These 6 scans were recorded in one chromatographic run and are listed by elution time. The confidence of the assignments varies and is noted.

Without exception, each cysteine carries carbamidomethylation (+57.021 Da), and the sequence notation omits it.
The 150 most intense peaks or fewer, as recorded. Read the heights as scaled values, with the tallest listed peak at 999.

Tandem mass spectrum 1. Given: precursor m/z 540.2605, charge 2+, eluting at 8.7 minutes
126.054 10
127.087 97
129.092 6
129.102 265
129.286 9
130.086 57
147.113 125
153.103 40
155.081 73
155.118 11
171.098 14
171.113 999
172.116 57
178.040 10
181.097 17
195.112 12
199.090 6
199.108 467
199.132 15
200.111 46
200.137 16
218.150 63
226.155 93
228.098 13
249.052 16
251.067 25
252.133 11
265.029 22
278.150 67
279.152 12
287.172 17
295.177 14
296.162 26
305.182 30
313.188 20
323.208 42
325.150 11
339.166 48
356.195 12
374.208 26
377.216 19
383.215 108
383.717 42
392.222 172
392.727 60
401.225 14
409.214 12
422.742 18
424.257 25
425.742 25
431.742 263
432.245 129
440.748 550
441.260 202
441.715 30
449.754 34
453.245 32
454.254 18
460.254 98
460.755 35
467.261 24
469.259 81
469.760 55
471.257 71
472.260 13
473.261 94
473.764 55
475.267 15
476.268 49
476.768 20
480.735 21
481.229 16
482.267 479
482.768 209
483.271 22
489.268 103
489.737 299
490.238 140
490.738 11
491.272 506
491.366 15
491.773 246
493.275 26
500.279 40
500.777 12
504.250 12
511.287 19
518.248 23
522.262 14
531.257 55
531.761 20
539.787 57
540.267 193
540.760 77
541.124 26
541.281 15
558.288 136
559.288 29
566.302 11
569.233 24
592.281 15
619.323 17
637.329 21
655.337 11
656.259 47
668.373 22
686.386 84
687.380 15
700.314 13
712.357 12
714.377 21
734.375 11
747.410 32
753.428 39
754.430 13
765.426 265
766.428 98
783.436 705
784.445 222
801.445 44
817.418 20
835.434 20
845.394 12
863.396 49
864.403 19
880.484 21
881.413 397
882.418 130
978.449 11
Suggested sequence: TPPKSPS[+79.9663]SAK (90%); TPPKSPSS[+79.9663]AK (5%)
Same sequence; the site is what is uncertain.
Error: +0.4 ppm | Taxon: Homo sapiens | Precursor neutral mass: 1078.506 Da
Fragment ions, assuming the first: 171.11 is a2 | 783.44 is y8-H3PO4 | 440.75 is y9-H3PO4++ | 491.27 is precursor-H3PO4++ | 199.11 is b2 | 881.41 is y8 | 489.74 is y9++ | 129.10 is y1-H2O | 491.77 is precursor-H3PO4++ isotope | 784.45 is y8-H3PO4 isotope | 392.22 is y8-H3PO4++ | 490.24 is y9++ isotope | 558.29 is y6-H3PO4 | 882.42 is y8 isotope | 147.11 is y1 | 226.16 is PK internal | 686.39 is y7-H3PO4 | 471.26 is y5-H3PO4 | 278.15 is b3-H2O | 218.15 is y2 | 392.73 is y8-H3PO4++ isotope | 172.12 is a2 isotope | 130.09 is y1-NH3 | 531.26 is precursor-H2O++ | 863.40 is y8-H2O | 656.26 is y6 | 200.11 is b2 isotope | 323.21 is PPK internal | 305.18 is y3 | 559.29 is y6-H3PO4 isotope | 374.21 is y4-H3PO4 | 296.16 is b3 | 493.28 is b5-H2O | 424.26 is b4 | 569.23 is y5 | 880.48 is y9-H3PO4 | 480.74 is y9-H2O++ | 835.43 is b9-H3PO4 | 531.76 is precursor-H2O++ isotope | 313.19 is PKS internal | 864.40 is y8-H2O isotope | 511.29 is b5 | 287.17 is y3-H2O | 181.10 is b2-H2O | 295.18 is PKS-H2O internal | 472.26 is y5-H3PO4 isotope | 279.15 is b3-H2O isotope | 195.11 is PP internal | 490.74 is y9++ 2nd isotope

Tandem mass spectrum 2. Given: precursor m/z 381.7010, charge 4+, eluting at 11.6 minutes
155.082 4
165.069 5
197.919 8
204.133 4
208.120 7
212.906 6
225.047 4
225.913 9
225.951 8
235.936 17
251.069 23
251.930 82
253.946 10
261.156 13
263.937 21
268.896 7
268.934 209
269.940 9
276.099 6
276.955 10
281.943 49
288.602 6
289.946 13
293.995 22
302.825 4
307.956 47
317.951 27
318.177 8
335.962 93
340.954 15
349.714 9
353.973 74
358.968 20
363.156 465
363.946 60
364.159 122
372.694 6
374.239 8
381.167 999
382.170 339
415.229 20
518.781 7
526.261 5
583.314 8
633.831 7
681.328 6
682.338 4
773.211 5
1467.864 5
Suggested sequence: IGSTENLKHQ[+0.9840]PGGGK (75%); IGSTEN[+0.9840]LKHQPGGGK (10%)
Same sequence; the site is what is uncertain.
Taxon: Homo sapiens | Precursor neutral mass: 1522.775 Da
Fragment ions, assuming the first: 415.23 is y5 | 261.16 is y3 | 318.18 is y4 | 583.31 is y11++ | 633.83 is y12++ | 518.78 is y10++ | 208.12 is y5++ | 681.33 is y7 | 204.13 is y2

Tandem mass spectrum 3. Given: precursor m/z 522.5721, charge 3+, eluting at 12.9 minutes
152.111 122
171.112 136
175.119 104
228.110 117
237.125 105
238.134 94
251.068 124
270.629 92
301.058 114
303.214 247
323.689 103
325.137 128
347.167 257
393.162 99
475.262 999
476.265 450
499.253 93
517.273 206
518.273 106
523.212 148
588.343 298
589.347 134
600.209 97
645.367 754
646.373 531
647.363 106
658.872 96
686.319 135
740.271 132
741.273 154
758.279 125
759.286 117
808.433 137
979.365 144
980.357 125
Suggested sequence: M[+15.9949]EDHAGTYGLGDRK (85%); MEDH[+15.9949]AGTYGLGDRK (5%)
Same sequence; the site is what is uncertain.
Error: +0.3 ppm | Taxon: Homo sapiens | Precursor neutral mass: 1564.694 Da
Fragment ions, assuming the first: 475.26 is y4 | 645.37 is y6 | 646.37 is y6 isotope | 476.27 is y4 isotope | 588.34 is y5 | 303.21 is y2 | 808.43 is y7 | 171.11 is GL internal | 589.35 is y5 isotope | 740.27 is b7-H2O | 758.28 is b7 | 152.11 is y2++ | 759.29 is b7 isotope | 600.21 is b5 | 238.13 is y4++

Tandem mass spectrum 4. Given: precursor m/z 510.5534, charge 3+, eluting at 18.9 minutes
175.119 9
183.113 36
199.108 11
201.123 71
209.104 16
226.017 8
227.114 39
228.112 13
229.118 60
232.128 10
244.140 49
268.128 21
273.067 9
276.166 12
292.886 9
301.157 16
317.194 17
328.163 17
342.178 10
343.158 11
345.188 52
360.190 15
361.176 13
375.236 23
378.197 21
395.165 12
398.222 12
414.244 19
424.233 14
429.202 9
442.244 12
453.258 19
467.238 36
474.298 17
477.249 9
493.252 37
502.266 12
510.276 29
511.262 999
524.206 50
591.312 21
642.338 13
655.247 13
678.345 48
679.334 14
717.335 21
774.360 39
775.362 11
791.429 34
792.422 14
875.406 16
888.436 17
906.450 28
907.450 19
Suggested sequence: HADAEMTGY[+79.9663]VVTR (99%)
Error: +0.1 ppm | Taxon: Homo sapiens | Precursor neutral mass: 1528.638 Da
Fragment ions: 524.21 is b5 | 774.36 is y6 | 375.24 is y3 | 717.34 is y5 | 474.30 is y4 | 209.10 is b2 | 875.41 is y7 | 655.25 is b6 | 395.17 is b4 | 276.17 is y2 | 775.36 is y6 isotope | 429.20 is y7-H2O++ | 175.12 is y1

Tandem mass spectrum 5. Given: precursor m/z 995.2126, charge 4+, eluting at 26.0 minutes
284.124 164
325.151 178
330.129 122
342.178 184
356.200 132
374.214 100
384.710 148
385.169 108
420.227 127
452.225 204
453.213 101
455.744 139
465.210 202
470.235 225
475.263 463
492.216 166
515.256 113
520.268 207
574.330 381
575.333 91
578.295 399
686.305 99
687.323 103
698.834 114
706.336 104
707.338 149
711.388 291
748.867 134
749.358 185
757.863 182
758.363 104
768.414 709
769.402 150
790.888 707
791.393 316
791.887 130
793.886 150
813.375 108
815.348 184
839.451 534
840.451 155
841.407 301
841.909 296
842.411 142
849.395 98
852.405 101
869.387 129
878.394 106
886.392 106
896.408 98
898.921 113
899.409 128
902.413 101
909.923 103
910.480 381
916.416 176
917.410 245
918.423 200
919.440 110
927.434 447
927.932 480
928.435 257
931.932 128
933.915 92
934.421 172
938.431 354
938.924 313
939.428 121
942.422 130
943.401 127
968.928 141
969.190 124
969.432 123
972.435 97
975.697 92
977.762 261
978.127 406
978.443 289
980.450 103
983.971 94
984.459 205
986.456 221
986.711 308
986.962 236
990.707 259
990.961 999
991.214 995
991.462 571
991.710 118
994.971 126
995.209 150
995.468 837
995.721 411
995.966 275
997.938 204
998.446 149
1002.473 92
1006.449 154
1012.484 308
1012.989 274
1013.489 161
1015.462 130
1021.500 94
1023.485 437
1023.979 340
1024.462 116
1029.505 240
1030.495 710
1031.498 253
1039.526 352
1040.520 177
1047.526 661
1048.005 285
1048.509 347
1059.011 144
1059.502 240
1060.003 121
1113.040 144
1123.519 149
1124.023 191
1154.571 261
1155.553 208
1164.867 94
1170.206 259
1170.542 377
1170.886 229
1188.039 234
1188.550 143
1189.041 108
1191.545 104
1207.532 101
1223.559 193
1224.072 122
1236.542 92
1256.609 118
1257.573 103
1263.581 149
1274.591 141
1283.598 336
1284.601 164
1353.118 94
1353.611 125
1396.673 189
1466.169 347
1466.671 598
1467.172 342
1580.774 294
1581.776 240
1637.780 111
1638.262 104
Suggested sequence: QAAAQPHTEIPEGTTAEEAGIGDTPSLEDEAAGHVTQAR with a sodium ion in place of a proton (+21.982 Da) (unlocalised) (90%)
Taxon: Homo sapiens | Precursor neutral mass: 3976.821 Da
Fragment ions: 990.96 is precursor-NH3++++ | 991.21 is precursor-NH3++++ isotope | 1030.50 is b10-NH3 | 768.41 is y7 | 790.89 is y15++ | 1047.53 is b10 | 1466.67 is y29++ isotope | 991.46 is precursor-NH3++++ 2nd isotope | 839.45 is y8 | 927.93 is y18++ isotope | 475.26 is y4 | 927.43 is y18++ | 578.30 is PHTEI internal | 574.33 is y5 | 910.48 is y9 | 1170.54 is y34+++ isotope | 1039.53 is y10 | 1048.51 is y21++ isotope | 1466.17 is y29++ | 1467.17 is y29++ 2nd isotope | 1283.60 is y12 | 791.39 is y15++ isotope | 1012.48 is y20++ | 841.41 is y16++ | 841.91 is y16++ isotope | 1580.77 is y15 | 711.39 is y6 | 1048.01 is y21++ | 1012.99 is y20++ isotope | 1154.57 is y11 | 977.76 is y29+++ | 1170.21 is y34+++ | 990.71 is precursor-H2O++++ | 928.44 is y18++ 2nd isotope | 1031.50 is b10-NH3 isotope | 917.41 is b9-NH3 | 1581.78 is y15 isotope | 1029.51 is b10-H2O | 1188.04 is y23++ | 1170.89 is y34+++ 2nd isotope | 470.24 is b5 | 520.27 is y10++ | 452.23 is b5-H2O | 997.94 is b20-NH3++ | 465.21 is PHTE internal | 1223.56 is y24++ | 1124.02 is y22++ isotope | 1396.67 is y13 | 749.36 is y22+++ | 342.18 is b4 | 757.86 is b15-H2O++ | 325.15 is b4-NH3 | 1040.52 is y10 isotope | 916.42 is b9-H2O | 934.42 is b9 | 284.12 is PEG internal | 1284.60 is y12 isotope | 1013.49 is y20++ 2nd isotope | 840.45 is y8 isotope | 1006.45 is b20++ | 793.89 is b16-NH3++ | 995.21 is precursor++++ | 998.45 is b20-NH3++ isotope | 1123.52 is y22++ | 707.34 is b14-H2O++ | 384.71 is y7++ | 1188.55 is y23++ isotope | 842.41 is y16++ 2nd isotope | 968.93 is b19-H2O++ | 455.74 is y9++ | 356.20 is y6++ | 1015.46 is y30+++ | 942.42 is b18++ | 420.23 is y8++ | 1353.61 is y27++ isotope | 969.43 is b19-H2O++ isotope | 991.71 is precursor-NH3++++ 3rd isotope | 1256.61 is b12-NH3 | 698.83 is y13++ | 898.92 is y17++ | 515.26 is b10-H2O++ | 385.17 is PEGT internal | 758.36 is b15-H2O++ isotope | 687.32 is b7-NH3 | 902.41 is y27+++ | 453.21 is b5-NH3 | 374.21 is y3 | 1353.12 is y27++ | 983.97 is y19++ | 1021.50 is y10-H2O | 933.92 is b18-NH3++ | 575.33 is y5 isotope

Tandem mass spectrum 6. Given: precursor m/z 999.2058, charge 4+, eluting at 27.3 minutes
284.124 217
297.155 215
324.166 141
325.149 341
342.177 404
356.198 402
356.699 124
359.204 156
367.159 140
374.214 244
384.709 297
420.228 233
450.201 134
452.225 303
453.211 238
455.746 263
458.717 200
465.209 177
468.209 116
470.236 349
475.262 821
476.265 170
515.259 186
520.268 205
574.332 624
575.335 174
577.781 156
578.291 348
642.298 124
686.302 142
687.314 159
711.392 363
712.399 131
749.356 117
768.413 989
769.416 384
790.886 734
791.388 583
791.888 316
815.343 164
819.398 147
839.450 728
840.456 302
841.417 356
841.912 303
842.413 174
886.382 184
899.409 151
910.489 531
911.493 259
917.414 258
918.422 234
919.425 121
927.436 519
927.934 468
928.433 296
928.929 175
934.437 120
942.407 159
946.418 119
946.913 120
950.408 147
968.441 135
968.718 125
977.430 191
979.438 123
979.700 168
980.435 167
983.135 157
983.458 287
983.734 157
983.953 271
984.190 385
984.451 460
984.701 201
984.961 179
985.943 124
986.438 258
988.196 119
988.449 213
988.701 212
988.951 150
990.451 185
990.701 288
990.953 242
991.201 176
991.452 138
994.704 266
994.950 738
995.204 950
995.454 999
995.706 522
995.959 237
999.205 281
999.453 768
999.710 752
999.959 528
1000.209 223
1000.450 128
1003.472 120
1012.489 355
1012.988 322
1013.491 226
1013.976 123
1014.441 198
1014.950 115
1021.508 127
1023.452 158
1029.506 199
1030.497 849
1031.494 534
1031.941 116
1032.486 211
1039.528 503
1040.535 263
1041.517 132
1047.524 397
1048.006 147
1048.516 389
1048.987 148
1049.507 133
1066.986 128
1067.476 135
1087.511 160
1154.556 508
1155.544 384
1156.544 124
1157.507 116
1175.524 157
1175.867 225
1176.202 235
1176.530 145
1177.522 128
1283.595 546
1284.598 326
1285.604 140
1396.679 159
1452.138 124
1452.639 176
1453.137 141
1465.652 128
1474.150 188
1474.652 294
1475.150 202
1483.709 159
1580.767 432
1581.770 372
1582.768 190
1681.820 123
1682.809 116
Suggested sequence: QAAAQPHTEIPEGTTAEEAGIGDTPSLEDEAAGHVTQAR, carrying a calcium ion in place of two protons (+37.947 Da) at an undetermined site (90%)
Taxon: Homo sapiens | Precursor neutral mass: 3992.794 Da
Fragment ions: 995.45 is precursor-NH3++++ 2nd isotope | 768.41 is y7 | 995.20 is precursor-NH3++++ isotope | 1030.50 is b10-NH3 | 475.26 is y4 | 999.45 is precursor++++ isotope | 999.71 is precursor++++ 2nd isotope | 994.95 is precursor-NH3++++ | 790.89 is y15++ | 839.45 is y8 | 574.33 is y5 | 791.39 is y15++ isotope | 1283.60 is y12 | 1031.49 is b10-NH3 isotope | 910.49 is y9 | 999.96 is precursor++++ 3rd isotope | 995.71 is precursor-NH3++++ 3rd isotope | 927.44 is y18++ | 1154.56 is y11 | 1039.53 is y10 | 927.93 is y18++ isotope | 1580.77 is y15 | 342.18 is b4 | 356.20 is y6++ | 1047.52 is b10 | 769.42 is y7 isotope | 1581.77 is y15 isotope | 711.39 is y6 | 841.42 is y16++ | 1012.49 is y20++ | 470.24 is b5 | 578.29 is PHTEI internal | 325.15 is b4-NH3 | 1284.60 is y12 isotope | 1012.99 is y20++ isotope | 791.89 is y15++ 2nd isotope | 841.91 is y16++ isotope | 452.23 is b5-H2O | 840.46 is y8 isotope | 384.71 is y7++ | 928.43 is y18++ 2nd isotope | 1474.65 is y29++ isotope | 999.21 is precursor++++ | 994.70 is precursor-H2O++++ | 455.75 is y9++ | 1040.54 is y10 isotope | 911.49 is y9 isotope | 917.41 is b9-NH3 | 374.21 is y3 | 453.21 is b5-NH3 | 1176.20 is y34+++ 2nd isotope | 918.42 is b9-NH3 isotope | 420.23 is y8++ | 1013.49 is y20++ 2nd isotope | 1175.87 is y34+++ isotope | 297.16 is AQP internal | 520.27 is y10++ | 1475.15 is y29++ 2nd isotope | 458.72 is b9-H2O++ | 1029.51 is b10-H2O | 1014.44 is b20++ | 1582.77 is y15 2nd isotope | 1474.15 is y29++ | 515.26 is b10-H2O++ | 465.21 is PHTE internal | 928.93 is y18++ 3rd isotope | 842.41 is y16++ 2nd isotope | 575.34 is y5 isotope | 476.27 is y4 isotope | 1483.71 is y14 | 1396.68 is y13 | 687.31 is b7-NH3 | 1175.52 is y34+++ | 577.78 is y11++ | 950.41 is b18++ | 1048.01 is y21++ | 1176.53 is y34+++ 3rd isotope | 324.17 is b4-H2O | 1285.60 is y12 2nd isotope | 712.40 is y6 isotope | 1021.51 is y10-H2O | 642.30 is y12++ | 356.70 is y6++ isotope | 1681.82 is y16 | 919.43 is b9-NH3 2nd isotope | 934.44 is b9 | 1014.95 is b20++ isotope

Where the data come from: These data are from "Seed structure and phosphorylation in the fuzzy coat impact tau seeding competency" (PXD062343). This sample is of Homo sapiens origin. Sample conditions: treatment: CK1 delta kinase. Protease used: trypsin. Acquisition details: instrument Orbitrap Exploris 480, fragmentation HCD.